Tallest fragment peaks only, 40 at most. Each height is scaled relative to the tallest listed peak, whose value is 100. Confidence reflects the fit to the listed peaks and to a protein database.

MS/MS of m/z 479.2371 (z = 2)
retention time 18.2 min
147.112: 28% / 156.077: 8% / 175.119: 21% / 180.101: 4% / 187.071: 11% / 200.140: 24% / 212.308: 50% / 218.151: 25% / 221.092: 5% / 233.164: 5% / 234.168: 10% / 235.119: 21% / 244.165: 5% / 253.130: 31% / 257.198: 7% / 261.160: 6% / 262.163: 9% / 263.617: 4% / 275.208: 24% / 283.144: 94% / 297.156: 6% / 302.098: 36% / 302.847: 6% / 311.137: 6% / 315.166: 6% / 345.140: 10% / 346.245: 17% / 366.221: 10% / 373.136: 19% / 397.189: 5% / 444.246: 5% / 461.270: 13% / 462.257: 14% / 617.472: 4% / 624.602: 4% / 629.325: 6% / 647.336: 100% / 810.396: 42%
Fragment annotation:
147.112	y1+
187.071	internal-GE
200.140	internal-AK
221.092	internal-YG
257.198	y2-H2O+
275.208	y2+
283.144	a2+
302.098	internal-GED
311.137	b2+
315.166	y6-H2O++
346.245	y3+
373.136	internal-GEDA
397.189	y7-NH3++
444.246	y4-NH3+
461.270	y4+
629.325	y6-H2O+
647.336	y6+
810.396	y7+
Interpretation: FYGEDAKK (99%)
Chemical formula: C44H64N10O14 | Precursor error: -0.7 ppm | Protein's organism: Homo sapiens | Specificity: one end was not made by the enzyme

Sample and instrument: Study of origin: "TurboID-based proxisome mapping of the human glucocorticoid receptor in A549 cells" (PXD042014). The biological material was derived from Homo sapiens. Recorded for this sample: strain: A549; material: cells; extract: streptavidin pull-down of biotinylated proteins. The protease here was trypsin. These are HCD spectra acquired on Q Exactive HF.